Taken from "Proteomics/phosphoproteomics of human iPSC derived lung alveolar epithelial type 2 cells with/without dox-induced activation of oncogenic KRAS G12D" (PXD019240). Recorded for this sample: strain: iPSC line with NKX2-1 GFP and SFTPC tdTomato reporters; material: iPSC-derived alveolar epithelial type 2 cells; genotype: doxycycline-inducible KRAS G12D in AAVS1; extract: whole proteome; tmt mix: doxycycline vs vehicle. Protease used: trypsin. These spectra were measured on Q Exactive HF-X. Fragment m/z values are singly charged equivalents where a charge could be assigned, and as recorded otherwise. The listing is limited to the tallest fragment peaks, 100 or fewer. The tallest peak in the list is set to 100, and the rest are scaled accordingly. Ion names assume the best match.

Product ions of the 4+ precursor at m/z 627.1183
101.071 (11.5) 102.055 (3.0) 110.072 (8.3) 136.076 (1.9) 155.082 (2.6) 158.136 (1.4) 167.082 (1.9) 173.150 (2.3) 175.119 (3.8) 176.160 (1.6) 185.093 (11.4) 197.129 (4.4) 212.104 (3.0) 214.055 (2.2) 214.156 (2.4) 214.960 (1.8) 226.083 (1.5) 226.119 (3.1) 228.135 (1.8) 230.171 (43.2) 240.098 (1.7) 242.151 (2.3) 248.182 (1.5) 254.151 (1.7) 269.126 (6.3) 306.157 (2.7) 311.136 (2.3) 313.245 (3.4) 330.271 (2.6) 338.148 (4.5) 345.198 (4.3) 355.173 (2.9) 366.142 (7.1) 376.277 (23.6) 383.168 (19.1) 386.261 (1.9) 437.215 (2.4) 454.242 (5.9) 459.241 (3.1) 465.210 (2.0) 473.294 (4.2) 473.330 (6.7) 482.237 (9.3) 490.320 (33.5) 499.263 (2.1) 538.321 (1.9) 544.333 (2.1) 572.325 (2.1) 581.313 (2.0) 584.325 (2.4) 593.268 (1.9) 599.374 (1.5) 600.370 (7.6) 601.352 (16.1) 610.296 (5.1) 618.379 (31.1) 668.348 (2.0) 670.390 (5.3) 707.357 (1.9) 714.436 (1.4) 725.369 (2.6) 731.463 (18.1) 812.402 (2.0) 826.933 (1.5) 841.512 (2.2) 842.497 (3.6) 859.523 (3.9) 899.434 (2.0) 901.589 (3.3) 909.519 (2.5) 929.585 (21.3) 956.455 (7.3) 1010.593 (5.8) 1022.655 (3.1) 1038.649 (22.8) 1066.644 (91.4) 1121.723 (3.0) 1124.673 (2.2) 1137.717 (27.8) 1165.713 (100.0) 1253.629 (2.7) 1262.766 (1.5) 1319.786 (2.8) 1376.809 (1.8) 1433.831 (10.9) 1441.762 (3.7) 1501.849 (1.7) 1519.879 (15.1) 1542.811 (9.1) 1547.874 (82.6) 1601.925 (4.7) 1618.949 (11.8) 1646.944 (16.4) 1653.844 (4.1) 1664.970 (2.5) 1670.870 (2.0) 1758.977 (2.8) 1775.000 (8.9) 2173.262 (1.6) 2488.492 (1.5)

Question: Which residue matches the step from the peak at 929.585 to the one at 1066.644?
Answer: The separation is 137.059, consistent with histidine (H) at residue mass 137.059.

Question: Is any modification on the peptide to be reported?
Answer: Yes, record a TMT 6/10/11-plex tag on the N-terminus, a TMT 6/10/11-plex tag on K4 and a TMT 6/10/11-plex tag on K17.

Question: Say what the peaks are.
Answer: 101.071 imm(Q) | 110.072 imm(H) | 155.082 internal-PG | 197.129 internal-VP | 212.104 internal-PGG | 214.156 internal-QI-CO | 228.135 internal-NI | 230.171 cleaved tag | 242.151 internal-QI | 254.151 internal-VPG | 269.126 internal-PGGG | 345.198 b1 | 376.277 y1 | 383.168 internal-PGGGN | 459.241 b2 | 473.294 y2-NH3 | 482.237 internal-PGGGNV | 490.320 y2 | 544.333 a3 | 572.325 b3 | 600.370 y3-H2O | 601.352 y3-NH3 | 618.379 y3 | 714.436 y4-NH3 | 731.463 y4 | 842.497 y5-NH3 | 859.523 y5 | 901.589 a4 | 929.585 b4 | 1038.649 a5 | 1066.644 b5 | 1137.717 a6 | 1165.713 b6 | 1262.766 b7 | 1319.786 b8 | 1376.809 b9 | 1433.831 b10 | 1519.879 a11 | 1547.874 b11 | 1618.949 a12 | 1646.944 b12 | 1775.000 b13

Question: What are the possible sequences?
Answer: (+229.16)-DNIK(+229.16)HVPGGGNVQIQNK(+229.16)
Match confidence: firm
Runners-up: -

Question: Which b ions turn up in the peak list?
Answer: b1, b2, b3, b4, b5, b6, b7, b8, b9, b10, b11, b12 and b13.

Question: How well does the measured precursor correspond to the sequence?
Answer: theoretical_mz=627.1181; error=+0.4 ppm.

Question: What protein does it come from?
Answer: Microtubule-associated protein 4 (MAP4, P27816), residues 1012 to 1028.